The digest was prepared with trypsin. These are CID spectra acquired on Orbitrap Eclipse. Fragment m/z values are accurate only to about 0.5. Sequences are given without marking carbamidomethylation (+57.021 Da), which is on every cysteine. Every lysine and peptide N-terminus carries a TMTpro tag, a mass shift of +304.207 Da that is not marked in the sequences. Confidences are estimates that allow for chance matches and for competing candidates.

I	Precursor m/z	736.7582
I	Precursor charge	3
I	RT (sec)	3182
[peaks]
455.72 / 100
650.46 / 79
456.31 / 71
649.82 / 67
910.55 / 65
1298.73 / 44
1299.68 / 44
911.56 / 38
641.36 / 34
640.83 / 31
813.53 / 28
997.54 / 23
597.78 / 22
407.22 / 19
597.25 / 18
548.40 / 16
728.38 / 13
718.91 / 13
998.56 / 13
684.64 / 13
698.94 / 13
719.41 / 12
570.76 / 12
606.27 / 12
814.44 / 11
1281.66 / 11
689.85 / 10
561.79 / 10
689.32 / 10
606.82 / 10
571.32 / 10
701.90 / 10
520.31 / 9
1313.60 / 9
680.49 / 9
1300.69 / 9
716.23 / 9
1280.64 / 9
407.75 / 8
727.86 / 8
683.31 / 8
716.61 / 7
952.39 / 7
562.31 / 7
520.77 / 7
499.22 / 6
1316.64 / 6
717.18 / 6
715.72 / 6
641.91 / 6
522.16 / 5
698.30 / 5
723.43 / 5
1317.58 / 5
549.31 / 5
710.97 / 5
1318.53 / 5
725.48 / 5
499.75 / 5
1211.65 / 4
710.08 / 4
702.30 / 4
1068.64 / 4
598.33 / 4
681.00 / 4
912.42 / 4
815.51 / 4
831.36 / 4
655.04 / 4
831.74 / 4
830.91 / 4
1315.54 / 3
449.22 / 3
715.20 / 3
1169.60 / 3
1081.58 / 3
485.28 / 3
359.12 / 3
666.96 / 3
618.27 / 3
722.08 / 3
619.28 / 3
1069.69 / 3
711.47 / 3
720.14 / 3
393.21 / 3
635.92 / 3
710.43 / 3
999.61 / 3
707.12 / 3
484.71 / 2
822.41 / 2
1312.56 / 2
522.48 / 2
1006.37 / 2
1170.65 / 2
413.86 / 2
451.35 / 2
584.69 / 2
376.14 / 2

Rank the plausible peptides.
IAEAHAAATASPPPAPK (very strong, 99%)

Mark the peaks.
407.22 is y5^2; 451.35 is y1; 455.72 is y6^2; 520.31 is b8^2; 548.40 is y2; 549.31 is y2 M+1; 561.79 is b9-H2O^2; 570.76 is b9^2; 606.27 is b10^2; 640.83 is b11-H2O^2; 649.82 is b11^2; 689.32 is b4 or b12-H2O^2; 716.61 is y4; 813.53 is y5; 814.44 is y5 M+1; 830.91 is b15^2; 910.55 is y6; 911.56 is y6 M+1; 997.54 is y7; 998.56 is y7 M+1; 1068.64 is y8; 1069.69 is y8 M+1; 1169.60 is y9; 1170.65 is y9 M+1; 1211.65 is b10; 1298.73 is b11; 1299.68 is b11 M+1